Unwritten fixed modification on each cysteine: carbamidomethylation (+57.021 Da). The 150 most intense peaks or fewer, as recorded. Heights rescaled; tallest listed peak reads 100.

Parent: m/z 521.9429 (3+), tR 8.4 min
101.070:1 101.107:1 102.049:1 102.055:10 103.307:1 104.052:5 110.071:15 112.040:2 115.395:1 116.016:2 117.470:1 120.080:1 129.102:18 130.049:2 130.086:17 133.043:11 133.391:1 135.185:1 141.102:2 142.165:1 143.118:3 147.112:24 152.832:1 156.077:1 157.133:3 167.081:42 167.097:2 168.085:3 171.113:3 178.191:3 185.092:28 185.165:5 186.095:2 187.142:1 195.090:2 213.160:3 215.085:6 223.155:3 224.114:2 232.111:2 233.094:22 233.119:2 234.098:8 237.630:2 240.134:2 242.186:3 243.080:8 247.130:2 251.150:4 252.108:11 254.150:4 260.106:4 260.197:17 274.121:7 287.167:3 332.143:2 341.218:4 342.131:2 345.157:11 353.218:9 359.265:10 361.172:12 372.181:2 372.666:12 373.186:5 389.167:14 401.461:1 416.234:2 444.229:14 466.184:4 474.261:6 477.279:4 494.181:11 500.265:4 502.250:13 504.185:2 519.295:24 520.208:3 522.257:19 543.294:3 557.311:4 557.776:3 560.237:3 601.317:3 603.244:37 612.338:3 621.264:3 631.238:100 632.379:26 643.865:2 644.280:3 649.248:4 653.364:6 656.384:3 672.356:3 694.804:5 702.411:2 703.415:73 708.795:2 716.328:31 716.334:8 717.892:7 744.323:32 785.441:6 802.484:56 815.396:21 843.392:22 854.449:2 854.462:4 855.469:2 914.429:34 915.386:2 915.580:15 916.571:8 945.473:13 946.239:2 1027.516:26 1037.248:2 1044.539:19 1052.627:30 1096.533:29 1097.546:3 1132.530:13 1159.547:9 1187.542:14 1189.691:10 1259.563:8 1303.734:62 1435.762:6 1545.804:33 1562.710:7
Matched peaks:
* 147.112 = y1
* 260.197 = y2
* 359.265 = y3
* 519.295 = y4
* 632.379 = y5
* 703.415 = y6
* 802.484 = y7
* 1052.627 = y9
* 1189.691 = y10
* 1303.734 = y12
* 717.892 = y13++
* 649.248 = b6
* 129.102 = y1-H2O
* 130.086 = y1-NH3
* 242.186 = y2-H2O
* 243.080 = b2-H2O
* 494.181 = b5-H2O
* 631.238 = b6-H2O
* 744.323 = b7-H2O
* 372.666 = b7-H2O++
* 843.392 = b8-H2O
* 914.429 = b9-H2O
* 1027.516 = b10-H2O
* 1187.542 = b11-H2O
* 102.055 = a1
* 233.094 = a2
* 143.118 = internal-VA-CO
* 171.113 = internal-VA
* 185.165 = internal-IV-CO
* 213.160 = internal-IV
* 223.155 = internal-HI-CO
* 232.111 = internal-CV-CO
* 251.150 = internal-HI
* 252.108 = internal-GGH
* 260.106 = internal-CV
* 274.121 = internal-LC
* 345.157 = internal-ALC
* 389.167 = internal-GGHH
* 444.229 = internal-VALC
* 101.107 = immonium K
* 104.052 = immonium M
* 110.071 = immonium H
* 133.043 = immonium C(cam)
* 234.098 = a2 M+1
ID: EMGGHHIVALCVLK - uncertain, 50% / EMGGHHLVALCVLK - uncertain, 50%

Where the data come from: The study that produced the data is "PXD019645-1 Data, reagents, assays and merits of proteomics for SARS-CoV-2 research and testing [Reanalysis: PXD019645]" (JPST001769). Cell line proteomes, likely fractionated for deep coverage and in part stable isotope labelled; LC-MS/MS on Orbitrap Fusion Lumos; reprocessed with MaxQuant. Proteolysis was carried out with trypsin. Source instrument: Orbitrap Fusion Lumos.